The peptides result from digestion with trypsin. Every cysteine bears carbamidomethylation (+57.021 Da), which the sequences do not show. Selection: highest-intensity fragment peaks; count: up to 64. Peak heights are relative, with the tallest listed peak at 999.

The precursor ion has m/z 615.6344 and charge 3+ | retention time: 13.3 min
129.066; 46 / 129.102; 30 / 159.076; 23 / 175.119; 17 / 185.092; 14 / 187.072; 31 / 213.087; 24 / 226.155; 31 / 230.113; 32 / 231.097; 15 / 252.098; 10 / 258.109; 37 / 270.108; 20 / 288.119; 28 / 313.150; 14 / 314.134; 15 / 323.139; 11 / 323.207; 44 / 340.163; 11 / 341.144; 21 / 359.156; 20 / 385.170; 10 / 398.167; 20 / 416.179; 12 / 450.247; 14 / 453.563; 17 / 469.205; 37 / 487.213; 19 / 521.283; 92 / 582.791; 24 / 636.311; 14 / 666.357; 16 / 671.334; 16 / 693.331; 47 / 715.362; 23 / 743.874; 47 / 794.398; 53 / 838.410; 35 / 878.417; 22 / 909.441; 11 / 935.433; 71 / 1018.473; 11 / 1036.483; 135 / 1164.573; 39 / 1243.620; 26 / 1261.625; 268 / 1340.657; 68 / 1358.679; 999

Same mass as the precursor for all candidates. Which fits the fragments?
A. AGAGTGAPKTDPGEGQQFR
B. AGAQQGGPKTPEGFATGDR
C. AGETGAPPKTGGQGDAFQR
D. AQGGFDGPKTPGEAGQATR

C.

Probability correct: 99%
Assigned peaks: b2+ 129.066, int TG 159.076, y1+ 175.119, int GE 187.072, int ET-H2O 213.087, int PK 226.155, a3+ 230.113, int ET 231.097, b3+ 258.109, int GET-H2O 270.108, int GET 288.119, int PPK 323.207, b4-H2O+ 341.144, b4+ 359.156, b5-H2O+ 398.167, b5+ 416.179, y3+ 450.247, b6-H2O+ 469.205, b6+ 487.213, y4+ 521.283, y11++ 582.791, y5+ 636.311, y13-NH3++ 671.334, y6+ 693.331, y14++ 715.362, y15++ 743.874, y16++ 794.398, y8+ 878.417, y9+ 935.433, y10-H2O+ 1018.473, y10+ 1036.483, y11+ 1164.573, y12-H2O+ 1243.620, y12+ 1261.625, y13+ 1358.679